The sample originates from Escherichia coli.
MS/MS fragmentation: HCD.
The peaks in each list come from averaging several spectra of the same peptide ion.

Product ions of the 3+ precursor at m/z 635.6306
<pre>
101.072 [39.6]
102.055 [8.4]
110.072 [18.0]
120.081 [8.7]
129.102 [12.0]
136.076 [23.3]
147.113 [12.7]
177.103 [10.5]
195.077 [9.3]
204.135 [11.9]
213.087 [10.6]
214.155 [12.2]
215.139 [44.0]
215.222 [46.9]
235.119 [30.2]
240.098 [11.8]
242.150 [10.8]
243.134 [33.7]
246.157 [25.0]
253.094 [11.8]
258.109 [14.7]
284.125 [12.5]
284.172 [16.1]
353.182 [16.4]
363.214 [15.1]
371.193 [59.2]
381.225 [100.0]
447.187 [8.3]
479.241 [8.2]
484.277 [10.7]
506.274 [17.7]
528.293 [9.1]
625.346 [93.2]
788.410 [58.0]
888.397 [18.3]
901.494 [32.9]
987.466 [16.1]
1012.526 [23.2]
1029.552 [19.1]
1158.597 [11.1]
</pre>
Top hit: ETQPDAYIVGEHFGDAR
Reliability: 60%
Competing matches: none of these [40%]
Explained peaks:
- 246.16: y2 +AR
- 888.40: y8
- 987.47: y9 +V
- 213.09: b2-H2O
- 102.06: a1
- 101.07: Imm-Q
- 110.07: Imm-H
- 120.08: Imm-F
- 136.08: Imm-Y